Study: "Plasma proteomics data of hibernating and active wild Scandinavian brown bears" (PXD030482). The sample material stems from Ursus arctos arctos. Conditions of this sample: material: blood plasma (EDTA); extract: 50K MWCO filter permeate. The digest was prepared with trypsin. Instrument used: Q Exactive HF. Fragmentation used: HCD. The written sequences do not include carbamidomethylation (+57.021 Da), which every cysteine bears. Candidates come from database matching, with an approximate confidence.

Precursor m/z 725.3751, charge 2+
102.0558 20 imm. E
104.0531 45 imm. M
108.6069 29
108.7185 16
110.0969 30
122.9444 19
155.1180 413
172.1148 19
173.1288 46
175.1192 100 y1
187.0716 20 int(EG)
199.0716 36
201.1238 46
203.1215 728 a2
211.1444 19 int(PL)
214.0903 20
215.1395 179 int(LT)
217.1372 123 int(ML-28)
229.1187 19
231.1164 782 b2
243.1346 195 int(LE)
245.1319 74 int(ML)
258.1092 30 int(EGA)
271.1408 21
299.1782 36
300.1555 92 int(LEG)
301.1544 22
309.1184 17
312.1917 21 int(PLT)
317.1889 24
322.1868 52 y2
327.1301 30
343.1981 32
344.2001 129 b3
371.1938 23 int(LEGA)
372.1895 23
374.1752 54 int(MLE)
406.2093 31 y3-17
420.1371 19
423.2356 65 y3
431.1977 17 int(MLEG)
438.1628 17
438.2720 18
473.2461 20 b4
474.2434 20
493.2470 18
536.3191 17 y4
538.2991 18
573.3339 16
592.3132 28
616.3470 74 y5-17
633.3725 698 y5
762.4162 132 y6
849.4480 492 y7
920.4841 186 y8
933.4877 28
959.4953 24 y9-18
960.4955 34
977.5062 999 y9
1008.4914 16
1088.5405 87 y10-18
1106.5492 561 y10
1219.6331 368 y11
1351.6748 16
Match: VMLEGASEPLTFR (99%)
Chemical formula: C64H104N16O20S | Mass error: +1.6 ppm | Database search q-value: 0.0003 | Neutral mass: 1448.736 Da | Residues whose order the peaks leave open: V1-M2